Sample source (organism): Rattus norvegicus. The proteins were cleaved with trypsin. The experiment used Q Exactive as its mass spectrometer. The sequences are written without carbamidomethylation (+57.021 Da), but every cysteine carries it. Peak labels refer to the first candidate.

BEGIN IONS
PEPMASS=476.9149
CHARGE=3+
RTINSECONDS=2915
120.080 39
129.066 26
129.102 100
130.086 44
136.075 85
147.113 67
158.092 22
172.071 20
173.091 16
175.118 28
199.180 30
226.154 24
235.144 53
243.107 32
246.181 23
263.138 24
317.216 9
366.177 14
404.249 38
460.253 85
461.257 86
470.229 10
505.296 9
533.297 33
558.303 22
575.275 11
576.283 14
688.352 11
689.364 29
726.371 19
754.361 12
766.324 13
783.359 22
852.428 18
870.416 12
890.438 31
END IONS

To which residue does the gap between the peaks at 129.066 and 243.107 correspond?
A difference of 114.041 is observed; it matches asparagine (N), residue mass 114.043.

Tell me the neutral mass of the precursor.
1427.723 Da, which is the difference m/z − 1.00728 multiplied by 3.

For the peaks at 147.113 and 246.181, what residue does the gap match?
For a gap of 99.068, the match is valine (V), with residue mass 99.068.

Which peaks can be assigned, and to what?
y(1) 147.113, y(2) 246.181, y(3) 317.216, y(4) 404.249, y(5) 533.297, y(8) 890.438, y(10)^2 558.303, b(2) 129.066, b(3) 243.107, b(8) 783.359, y(1)-18 129.102, y(1)-17 130.086, b(8)-17 766.324

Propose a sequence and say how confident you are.
AGNAPKDEIESAVK [99%]

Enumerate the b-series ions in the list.
b2, b3 and b8.

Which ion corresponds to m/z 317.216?
The peak at m/z 317.216 comes from y(3), that is, the last 3 residues (AVK), charge 1+.

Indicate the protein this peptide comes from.
Tryptophan--tRNA ligase, cytoplasmic (Wars1, Q6P7B0), residues 32 to 45 (not unique: other genes encoding it, 1).

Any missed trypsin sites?
missed=1; after K6.